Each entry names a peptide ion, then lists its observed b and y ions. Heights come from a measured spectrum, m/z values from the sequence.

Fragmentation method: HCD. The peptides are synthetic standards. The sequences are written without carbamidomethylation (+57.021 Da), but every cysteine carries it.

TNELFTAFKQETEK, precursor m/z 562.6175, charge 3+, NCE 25
147.113	4	y(1)
189.105	1	y(3)(2+)
216.098	37	b(2)
276.155	1	y(2)
317.656	1	y(5)(2+)
345.140	13	b(3)
377.203	2	y(3)
381.703	2	y(6)(2+)
455.237	5	y(7)(2+)
458.225	2	b(4)
490.756	7	y(8)(2+)
506.246	2	y(4)
541.280	28	y(9)(2+)
605.293	1	b(5)
614.814	100	y(10)(2+)
634.304	5	y(5)
671.356	51	y(11)(2+)
705.849	1	b(12)(2+)
735.877	97	y(12)(2+)
762.399	4	y(6)
777.378	1	b(7)
792.899	28	y(13)(2+)
909.468	4	y(7)
980.505	3	y(8)
1081.552	3	y(9)
1228.621	1	y(10)

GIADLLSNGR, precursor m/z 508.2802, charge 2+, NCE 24
171.113	61	b(2)
175.119	1	y(1)
232.140	5	y(2)
242.150	22	b(3)
330.195	6	y(6)(2+)
346.183	15	y(3)
357.177	28	b(4)
387.709	1	y(7)(2+)
423.227	9	y(8)(2+)
433.215	98	y(4)
470.261	30	b(5)
479.769	1	y(9)(2+)
546.299	100	y(5)
583.345	11	b(6)
659.383	36	y(6)
670.377	2	b(7)
774.410	52	y(7)
845.448	94	y(8)

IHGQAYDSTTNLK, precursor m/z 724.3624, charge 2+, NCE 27
251.150	69	b(2)
308.172	7	b(3)
667.820	91	y(12)(2+)
778.394	6	y(7)
785.358	7	b(7)
941.457	11	y(8)
1012.495	14	y(9)
1140.553	8	y(10)
1188.528	8	b(11)
1197.575	100	y(11)

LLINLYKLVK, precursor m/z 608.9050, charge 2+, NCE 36
147.113	32	y(1)
227.175	100	b(2)
246.181	11	y(2)
340.259	5	b(3)
359.265	16	y(3)
439.279	13	y(7)(2+)
454.302	15	b(4)
487.360	21	y(4)
495.821	16	y(8)(2+)
552.363	5	y(9)(2+)
567.386	3	b(5)
650.424	36	y(5)
730.450	2	b(6)
763.508	28	y(6)
858.545	9	b(7)
877.551	79	y(7)
971.629	7	b(8)
990.635	60	y(8)
1070.697	2	b(9)
1103.719	7	y(9)

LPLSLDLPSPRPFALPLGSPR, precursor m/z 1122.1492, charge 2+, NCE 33
175.119	4	y(1)
211.144	6	b(2)
272.172	5	y(2)
359.204	2	y(3)
411.260	2	b(4)
626.362	5	y(6)
639.371	12	b(6)
746.425	8	y(14)(2+)
752.455	3	b(7)
802.967	100	y(15)(2+)
810.483	1	y(8)
860.481	3	y(16)(2+)
936.540	2	b(9)
1017.081	2	y(19)(2+)
1054.604	6	y(10)
1065.607	2	y(20)(2+)
1189.694	3	b(11)
1617.936	2	b(15)

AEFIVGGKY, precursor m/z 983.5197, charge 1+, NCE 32
201.087	28	b(2)
310.176	12	y(2)
348.155	100	b(3)
367.198	9	y(3)
424.219	36	y(4)
461.239	31	b(4)
523.287	29	y(5)
560.308	4	b(5)
617.329	3	b(6)
636.372	8	y(6)
674.351	2	b(7)
783.440	8	y(7)
802.446	2	b(8)
912.483	1	y(8)

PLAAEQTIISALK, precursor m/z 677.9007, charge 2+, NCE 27
147.113	14	y(1)
211.144	72	b(2)
260.197	10	y(2)
282.181	54	b(3)
331.234	6	y(3)
353.218	30	b(4)
418.266	25	y(4)
482.261	19	b(5)
531.350	15	y(5)
572.832	4	y(11)(2+)
610.320	9	b(6)
629.374	6	y(12)(2+)
644.434	10	y(6)
711.367	5	b(7)
745.482	22	y(7)
824.451	8	b(8)
873.540	29	y(8)
937.535	8	b(9)
1002.583	36	y(9)
1024.567	2	b(10)
1073.620	43	y(10)
1095.604	5	b(11)
1144.657	100	y(11)
1257.741	15	y(12)

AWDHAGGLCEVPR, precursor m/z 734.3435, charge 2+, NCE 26
258.124	18	b(2)
272.172	20	y(2)
371.240	19	y(3)
510.210	24	b(4)
548.272	71	y(10)(2+)
581.247	50	b(5)
605.785	79	y(11)(2+)
698.825	12	y(12)(2+)
830.419	13	y(7)
887.440	100	y(8)
958.477	59	y(9)
1095.536	14	y(10)
1097.447	11	b(10)
1196.515	27	b(11)
1210.563	13	y(11)

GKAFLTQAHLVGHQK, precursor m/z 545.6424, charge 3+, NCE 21
147.113	6	y(1)
186.124	40	b(2)
257.161	6	b(3)
275.171	3	y(2)
404.229	4	b(4)
409.735	4	y(7)(2+)
477.761	6	b(9)(2+)
534.303	21	b(10)(2+)
559.807	8	y(10)(2+)
568.320	8	y(5)
616.349	6	y(11)(2+)
681.404	5	y(6)
689.883	34	y(12)(2+)
725.402	100	y(13)(2+)

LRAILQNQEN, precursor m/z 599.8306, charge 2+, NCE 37
133.061	43	y(1)
262.103	4	y(2)
270.192	17	b(2)
284.202	5	b(5)(2+)
341.230	25	b(3)
348.232	4	b(6)(2+)
390.162	1	y(3)
405.253	9	b(7)(2+)
454.314	78	b(4)
469.283	9	b(8)(2+)
504.205	1	y(4)
533.804	3	b(9)(2+)
567.398	99	b(5)
695.456	100	b(6)
809.499	51	b(7)
937.558	21	b(8)
1066.600	8	b(9)
1085.570	1	y(9)

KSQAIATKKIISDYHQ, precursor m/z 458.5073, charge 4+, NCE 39
147.076	27	y(1)
172.600	2	b(3)(2+)
216.134	17	b(2)
224.103	2	y(3)(2+)
284.135	79	y(2)
344.193	33	b(3)
415.230	100	b(4)
447.199	36	y(3)
478.798	6	b(9)(2+)
502.264	4	y(8)(2+)
528.314	21	b(5)
535.340	4	b(10)(2+)
562.226	12	y(4)
566.311	6	y(9)(2+)
599.351	7	b(6)
649.258	37	y(5)
652.354	4	y(11)(2+)
700.399	3	b(7)
762.342	21	y(6)
828.494	9	b(8)
875.426	15	y(7)
1003.521	13	y(8)

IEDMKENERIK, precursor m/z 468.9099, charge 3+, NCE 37
147.113	13	y(1)
243.134	7	b(2)
260.197	5	y(2)
330.195	1	y(5)(2+)
358.161	4	b(3)
416.298	14	y(3)
458.764	34	y(7)(2+)
524.284	35	y(8)(2+)
545.341	11	y(4)
573.266	8	b(9)(2+)
581.798	16	y(9)(2+)
646.319	23	y(10)(2+)
659.383	47	y(5)
788.426	100	y(6)
916.521	31	y(7)
1047.562	5	y(8)
1145.526	1	b(9)
1162.589	1	y(9)